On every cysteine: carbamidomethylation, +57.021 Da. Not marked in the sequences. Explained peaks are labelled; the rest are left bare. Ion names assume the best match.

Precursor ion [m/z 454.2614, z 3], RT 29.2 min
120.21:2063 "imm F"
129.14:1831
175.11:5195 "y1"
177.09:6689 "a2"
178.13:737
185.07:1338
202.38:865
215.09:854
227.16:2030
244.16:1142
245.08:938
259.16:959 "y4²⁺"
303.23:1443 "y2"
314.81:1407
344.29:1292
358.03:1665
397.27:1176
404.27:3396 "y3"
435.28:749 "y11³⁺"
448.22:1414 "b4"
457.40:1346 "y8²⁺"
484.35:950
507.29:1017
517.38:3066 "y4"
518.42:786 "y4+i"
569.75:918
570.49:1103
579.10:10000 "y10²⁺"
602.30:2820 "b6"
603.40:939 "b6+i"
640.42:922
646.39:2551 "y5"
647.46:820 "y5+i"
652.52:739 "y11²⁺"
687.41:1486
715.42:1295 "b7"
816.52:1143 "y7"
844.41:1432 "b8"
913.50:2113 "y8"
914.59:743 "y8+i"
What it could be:
  GFSRPGIELTKR | 99%
Modifications: none
Elemental formula: C60H101N19O17
Precursor error: +0.1 ppm
Cleavages seen: 10 of 11
Observed mass: 1359.762 Da

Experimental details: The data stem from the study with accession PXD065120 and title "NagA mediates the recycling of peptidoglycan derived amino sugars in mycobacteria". The biological source of the sample is Mycolicibacterium smegmatis. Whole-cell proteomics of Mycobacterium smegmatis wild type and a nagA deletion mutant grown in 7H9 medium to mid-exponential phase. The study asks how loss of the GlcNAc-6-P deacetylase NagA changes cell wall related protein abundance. Conditions of this sample: material: whole cells; medium: Middlebrook 7H9; time: mid-exponential phase (OD600 0.8); genotype: nagA deletion mutant. The protease used was trypsin. The measurements were made on Orbitrap Fusion. Fragments were measured at unit resolution, so match them within 0.5 m/z.